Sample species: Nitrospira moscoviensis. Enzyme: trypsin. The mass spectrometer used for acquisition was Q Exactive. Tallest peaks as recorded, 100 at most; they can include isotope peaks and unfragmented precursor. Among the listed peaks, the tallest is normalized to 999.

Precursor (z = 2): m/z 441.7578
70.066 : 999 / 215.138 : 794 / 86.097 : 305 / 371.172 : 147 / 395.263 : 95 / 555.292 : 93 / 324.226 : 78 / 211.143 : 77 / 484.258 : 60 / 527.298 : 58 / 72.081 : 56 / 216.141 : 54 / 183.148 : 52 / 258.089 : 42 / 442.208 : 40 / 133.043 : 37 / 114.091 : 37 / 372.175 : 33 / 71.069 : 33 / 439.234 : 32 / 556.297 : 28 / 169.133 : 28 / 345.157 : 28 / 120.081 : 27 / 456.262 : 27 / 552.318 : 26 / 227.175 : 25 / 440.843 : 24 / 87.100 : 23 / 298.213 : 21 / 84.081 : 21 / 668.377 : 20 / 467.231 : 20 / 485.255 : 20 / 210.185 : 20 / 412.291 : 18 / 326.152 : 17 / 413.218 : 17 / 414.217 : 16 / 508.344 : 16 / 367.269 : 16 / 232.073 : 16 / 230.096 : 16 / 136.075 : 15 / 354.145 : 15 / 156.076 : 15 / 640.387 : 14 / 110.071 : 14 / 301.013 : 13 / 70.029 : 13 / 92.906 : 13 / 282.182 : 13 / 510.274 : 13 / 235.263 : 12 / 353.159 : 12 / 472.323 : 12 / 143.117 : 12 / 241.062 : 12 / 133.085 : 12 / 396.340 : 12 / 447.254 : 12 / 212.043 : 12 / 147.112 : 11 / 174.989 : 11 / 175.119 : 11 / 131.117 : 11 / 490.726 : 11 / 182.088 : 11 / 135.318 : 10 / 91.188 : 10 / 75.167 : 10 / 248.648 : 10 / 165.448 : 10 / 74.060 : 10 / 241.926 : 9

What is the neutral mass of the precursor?
From (m/z − 1.00728) × 2 we get 881.501 Da.

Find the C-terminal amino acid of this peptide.
V, valine.

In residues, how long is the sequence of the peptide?
8 residues.

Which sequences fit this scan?
C(cam)PLLALPV, probability 99%

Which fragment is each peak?
70.066 is imm. P | 71.069 is imm. P 13C | 72.081 is imm. V | 86.097 is imm. L/I | 87.100 is imm. L/I 13C | 133.043 is a(1) | 183.148 is internal PL-CO | 211.143 is internal PL | 215.138 is y(2) | 216.141 is y(2) 13C | 227.175 is internal LL | 230.096 is a(2) | 258.089 is b(2) | 282.182 is internal ALP | 298.213 is internal LLA | 324.226 is internal PLL | 353.159 is b(3)-H2O | 371.172 is b(3) | 372.175 is b(3) 13C | 395.263 is internal PLLA | 456.262 is a(4) | 484.258 is b(4) | 508.344 is internal PLLAL | 527.298 is a(5) | 555.292 is b(5) | 556.297 is b(5) 13C | 668.377 is b(6)